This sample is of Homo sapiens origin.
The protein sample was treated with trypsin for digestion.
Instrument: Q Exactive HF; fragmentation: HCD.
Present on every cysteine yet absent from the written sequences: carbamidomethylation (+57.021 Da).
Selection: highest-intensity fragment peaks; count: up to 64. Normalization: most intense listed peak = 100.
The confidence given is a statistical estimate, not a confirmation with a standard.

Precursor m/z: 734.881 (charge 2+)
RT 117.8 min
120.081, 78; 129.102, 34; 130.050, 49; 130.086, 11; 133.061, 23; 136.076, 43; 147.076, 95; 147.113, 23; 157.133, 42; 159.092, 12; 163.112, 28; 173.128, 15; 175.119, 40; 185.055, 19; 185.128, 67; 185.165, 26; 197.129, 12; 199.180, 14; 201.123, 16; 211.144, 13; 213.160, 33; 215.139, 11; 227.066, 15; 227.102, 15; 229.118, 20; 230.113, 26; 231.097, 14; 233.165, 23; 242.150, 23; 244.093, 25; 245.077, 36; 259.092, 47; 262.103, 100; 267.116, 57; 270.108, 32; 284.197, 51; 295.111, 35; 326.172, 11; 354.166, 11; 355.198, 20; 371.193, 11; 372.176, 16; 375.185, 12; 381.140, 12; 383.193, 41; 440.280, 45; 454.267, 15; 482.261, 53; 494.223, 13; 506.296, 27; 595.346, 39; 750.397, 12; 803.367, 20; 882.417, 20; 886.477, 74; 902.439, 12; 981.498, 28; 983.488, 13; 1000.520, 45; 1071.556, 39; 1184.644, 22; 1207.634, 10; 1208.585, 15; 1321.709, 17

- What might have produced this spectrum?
  EEIQPGDIVIIDQ
Reliability: near certain

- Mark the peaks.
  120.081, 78 [none]; 129.102, 34 [none]; 130.050, 49 [y1-NH3]; 130.086, 11 [none]; 133.061, 23 [none]; 136.076, 43 [none]; 147.076, 95 [y1]; 147.113, 23 [none]; 157.133, 42 [none]; 159.092, 12 [none]; 163.112, 28 [none]; 173.128, 15 [none]; 175.119, 40 [none]; 185.055, 19 [none]; 185.128, 67 [none]; 185.165, 26 [none]; 197.129, 12 [none]; 199.180, 14 [none]; 201.123, 16 [none]; 211.144, 13 [none]; 213.160, 33 [none]; 215.139, 11 [none]; 227.066, 15 [none]; 227.102, 15 [none]; 229.118, 20 [none]; 230.113, 26 [none]; 231.097, 14 [a2]; 233.165, 23 [none]; 242.150, 23 [none]; 244.093, 25 [y2-H2O]; 245.077, 36 [y2-NH3]; 259.092, 47 [b2]; 262.103, 100 [y2]; 267.116, 57 [none]; 270.108, 32 [internal PGD]; 284.197, 51 [none]; 295.111, 35 [none]; 326.172, 11 [none]; 354.166, 11 [b3-H2O]; 355.198, 20 [none]; 371.193, 11 [internal EIQ]; 372.176, 16 [b3]; 375.185, 12 [y3]; 381.140, 12 [none]; 383.193, 41 [internal PGDI]; 440.280, 45 [none]; 454.267, 15 [none]; 482.261, 53 [internal PGDIV]; 494.223, 13 [none]; 506.296, 27 [none]; 595.346, 39 [internal PGDIVI]; 750.397, 12 [none]; 803.367, 20 [none]; 882.417, 20 [b8]; 886.477, 74 [none]; 902.439, 12 [none]; 981.498, 28 [b9]; 983.488, 13 [none]; 1000.520, 45 [none]; 1071.556, 39 [none]; 1184.644, 22 [none]; 1207.634, 10 [none]; 1208.585, 15 [none]; 1321.709, 17 [y12-H2O]

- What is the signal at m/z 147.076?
  What appears at m/z 147.076 is y1, namely the last residue (Q), charge 1+.

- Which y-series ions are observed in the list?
  y1, y2 and y3.

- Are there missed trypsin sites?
  No, none.